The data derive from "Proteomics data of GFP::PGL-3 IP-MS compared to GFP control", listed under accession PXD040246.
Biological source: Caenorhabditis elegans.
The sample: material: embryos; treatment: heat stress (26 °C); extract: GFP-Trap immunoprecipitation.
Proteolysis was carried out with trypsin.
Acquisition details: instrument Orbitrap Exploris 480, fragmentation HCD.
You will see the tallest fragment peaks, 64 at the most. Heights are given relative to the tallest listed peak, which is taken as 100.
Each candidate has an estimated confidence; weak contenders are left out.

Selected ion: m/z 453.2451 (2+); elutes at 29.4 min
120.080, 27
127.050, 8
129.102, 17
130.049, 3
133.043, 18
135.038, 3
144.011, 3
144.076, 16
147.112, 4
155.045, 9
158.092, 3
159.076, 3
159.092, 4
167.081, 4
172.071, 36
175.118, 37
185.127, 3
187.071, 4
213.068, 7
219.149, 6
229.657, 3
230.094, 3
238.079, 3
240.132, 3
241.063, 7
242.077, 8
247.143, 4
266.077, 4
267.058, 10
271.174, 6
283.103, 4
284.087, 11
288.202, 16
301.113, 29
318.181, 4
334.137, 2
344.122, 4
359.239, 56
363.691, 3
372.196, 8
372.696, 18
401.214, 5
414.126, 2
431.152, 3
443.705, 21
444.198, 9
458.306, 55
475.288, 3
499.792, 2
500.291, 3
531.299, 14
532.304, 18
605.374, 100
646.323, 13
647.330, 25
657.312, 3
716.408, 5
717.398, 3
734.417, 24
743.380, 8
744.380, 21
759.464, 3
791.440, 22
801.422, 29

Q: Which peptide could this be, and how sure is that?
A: NGEFVAIR
Confidence: 99%

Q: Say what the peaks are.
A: 120.080 is Imm-F | 144.076 is a2 | 155.045 is b2-NH3 | 158.092 is y1-NH3 | 159.076 is GE-CO internal | 172.071 is b2 | 175.118 is y1 | 185.127 is AI internal | 187.071 is GE internal | 219.149 is FV-CO internal | 229.657 is y4++ | 247.143 is FV internal | 271.174 is y2-NH3 | 283.103 is b3-H2O | 284.087 is b3-NH3 | 288.202 is y2 | 301.113 is b3 | 318.181 is FVA internal | 334.137 is GEF internal | 359.239 is y3 | 431.152 is b4-NH3 | 458.306 is y4 | 605.374 is y5 | 716.408 is y6-H2O | 734.417 is y6 | 791.440 is y7